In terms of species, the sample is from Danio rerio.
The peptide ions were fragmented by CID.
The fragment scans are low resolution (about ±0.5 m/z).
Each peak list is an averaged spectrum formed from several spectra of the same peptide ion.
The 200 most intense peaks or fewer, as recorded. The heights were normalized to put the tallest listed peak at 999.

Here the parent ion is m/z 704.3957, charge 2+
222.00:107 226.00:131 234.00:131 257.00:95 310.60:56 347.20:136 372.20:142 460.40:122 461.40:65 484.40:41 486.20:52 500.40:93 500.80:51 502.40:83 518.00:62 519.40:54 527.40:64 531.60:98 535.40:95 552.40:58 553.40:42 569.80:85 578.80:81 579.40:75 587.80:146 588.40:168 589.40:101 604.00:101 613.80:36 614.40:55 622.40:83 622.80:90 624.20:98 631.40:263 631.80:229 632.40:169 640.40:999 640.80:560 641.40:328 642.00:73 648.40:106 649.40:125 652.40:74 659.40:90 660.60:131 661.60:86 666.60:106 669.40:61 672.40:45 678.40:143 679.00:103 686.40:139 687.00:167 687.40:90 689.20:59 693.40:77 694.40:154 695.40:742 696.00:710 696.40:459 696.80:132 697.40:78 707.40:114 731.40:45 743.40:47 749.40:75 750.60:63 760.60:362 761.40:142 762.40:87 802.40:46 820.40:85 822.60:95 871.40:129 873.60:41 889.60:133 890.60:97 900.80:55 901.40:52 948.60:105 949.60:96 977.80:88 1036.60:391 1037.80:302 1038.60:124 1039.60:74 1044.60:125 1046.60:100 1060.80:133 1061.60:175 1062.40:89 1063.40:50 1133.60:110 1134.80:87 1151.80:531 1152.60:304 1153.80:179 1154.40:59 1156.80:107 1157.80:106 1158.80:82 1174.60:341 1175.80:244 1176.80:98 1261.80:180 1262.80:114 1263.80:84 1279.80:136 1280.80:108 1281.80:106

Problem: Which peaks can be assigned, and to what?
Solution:
- 234.00: y2
- 347.20: y3
- 372.20: b3
- 460.40: y4
- 502.40: b4-17
- 519.40: b4
- 588.40: y5
- 640.40: y11^2
- 648.40: b5
- 659.40: y6
- 695.40: p-18^2
- 731.40: b6-18
- 743.40: y7-17
- 749.40: b6
- 760.60: y7
- 761.40: y7 M+1
- 802.40: b7-18
- 820.40: b7
- 889.60: y8
- 890.60: y8 M+1
- 948.60: b8
- 1036.60: y9
- 1044.60: b9-17
- 1061.60: b9
- 1062.40: b9 M+1
- 1133.60: y10-18
- 1151.80: y10
- 1174.60: b10
- 1261.80: b11
- 1262.80: b11 M+1
- 1279.80: y11
- 1280.80: y11 M+1

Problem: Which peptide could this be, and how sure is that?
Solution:
#1 KKDFETAQLLSK: 0.99

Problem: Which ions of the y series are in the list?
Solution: y2, y3, y4, y5, y6, y7, y8, y9, y10 and y11.

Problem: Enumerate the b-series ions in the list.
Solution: b3, b4, b5, b6, b7, b8, b9, b10 and b11.

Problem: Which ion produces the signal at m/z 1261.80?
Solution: The ion b11 accounts for m/z 1261.80: the first 11 residues (KKDFETAQLLS), charge 1+.

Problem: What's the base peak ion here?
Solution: The peak at m/z 640.40 is y11^2: the last 11 residues (KDFETAQLLSK), charge 2+.